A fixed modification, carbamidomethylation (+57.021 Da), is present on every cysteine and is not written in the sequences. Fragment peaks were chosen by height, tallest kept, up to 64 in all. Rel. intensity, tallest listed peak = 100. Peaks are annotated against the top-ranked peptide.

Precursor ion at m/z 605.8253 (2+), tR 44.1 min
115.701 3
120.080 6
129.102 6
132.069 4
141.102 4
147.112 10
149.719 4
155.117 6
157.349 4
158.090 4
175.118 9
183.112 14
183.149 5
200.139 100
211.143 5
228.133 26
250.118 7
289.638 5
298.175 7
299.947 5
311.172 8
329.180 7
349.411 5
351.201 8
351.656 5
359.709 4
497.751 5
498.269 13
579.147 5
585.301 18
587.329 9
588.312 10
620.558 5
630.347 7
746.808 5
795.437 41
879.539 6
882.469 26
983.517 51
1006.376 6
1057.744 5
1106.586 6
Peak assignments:
mz,ion
147.112,y1
351.201,y3
498.269,y4
585.301,y5
795.437,y7
882.469,y8
983.517,y9
228.133,b2
329.180,b3
129.102,y1-H2O
311.172,b3-H2O
200.139,a2
183.149,internal-PL-CO
211.143,internal-PL
298.175,internal-SPL
120.080,immonium F
Peptide: NLTSPLSFGFK
Conf.: 99%
Not ruled out: nothing close
Error: -2.7 ppm | Explained intensity: 69% | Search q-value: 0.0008 | Protein match: Uncharacterized protein (Fjoh_3442, A5FEB7) | Protein positions: 199-209 | Protein's organism: Flavobacterium johnsoniae | Peptide ends: one end was not made by the enzyme

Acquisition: Sample from Flavobacterium johnsoniae UW101. The sample: strain: UW101; extract: SDS-PAGE gel bands, trypsin digest. Cleaved with trypsin. Mass spectrometer: Orbitrap Fusion Lumos.